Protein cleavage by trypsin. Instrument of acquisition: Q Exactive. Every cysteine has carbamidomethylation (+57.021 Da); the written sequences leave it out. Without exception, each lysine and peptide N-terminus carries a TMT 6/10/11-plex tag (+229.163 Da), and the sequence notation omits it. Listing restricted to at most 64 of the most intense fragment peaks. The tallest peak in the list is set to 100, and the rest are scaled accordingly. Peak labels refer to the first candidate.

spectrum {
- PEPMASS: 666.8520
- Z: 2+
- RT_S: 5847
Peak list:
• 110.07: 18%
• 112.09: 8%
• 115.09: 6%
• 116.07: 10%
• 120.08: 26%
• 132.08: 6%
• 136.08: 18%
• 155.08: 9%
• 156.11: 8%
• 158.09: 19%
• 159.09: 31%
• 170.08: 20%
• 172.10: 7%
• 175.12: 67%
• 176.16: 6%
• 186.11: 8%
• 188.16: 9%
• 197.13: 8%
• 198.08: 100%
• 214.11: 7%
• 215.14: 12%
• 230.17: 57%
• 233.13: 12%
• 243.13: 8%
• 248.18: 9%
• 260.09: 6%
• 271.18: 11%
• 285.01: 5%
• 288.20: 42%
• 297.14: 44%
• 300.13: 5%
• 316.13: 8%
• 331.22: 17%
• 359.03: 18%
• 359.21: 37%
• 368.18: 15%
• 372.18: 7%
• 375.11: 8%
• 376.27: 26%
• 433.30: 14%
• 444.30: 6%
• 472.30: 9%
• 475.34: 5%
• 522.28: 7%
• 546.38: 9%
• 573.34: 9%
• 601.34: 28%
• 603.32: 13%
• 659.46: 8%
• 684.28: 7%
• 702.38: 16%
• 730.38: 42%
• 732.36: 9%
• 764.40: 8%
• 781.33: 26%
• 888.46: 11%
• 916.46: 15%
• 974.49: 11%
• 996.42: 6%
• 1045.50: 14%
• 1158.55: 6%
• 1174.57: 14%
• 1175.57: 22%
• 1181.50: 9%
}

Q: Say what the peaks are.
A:
  112.09 imm(R-17)
  158.09 y1-17
  159.09 imm(W)
  175.12 y1
  230.17 tag ion
  271.18 y2-17
  288.20 y2
  331.22 a1
  359.21 b1
  372.18 int(LEE)
  444.30 a2
  472.30 b2
  573.34 a3
  601.34 b3
  603.32 y4
  702.38 a4
  730.38 b4
  732.36 y5
  888.46 a5
  916.46 b5
  974.49 y7
  1045.50 b6

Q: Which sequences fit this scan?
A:
#1 ELEEWELR [confident]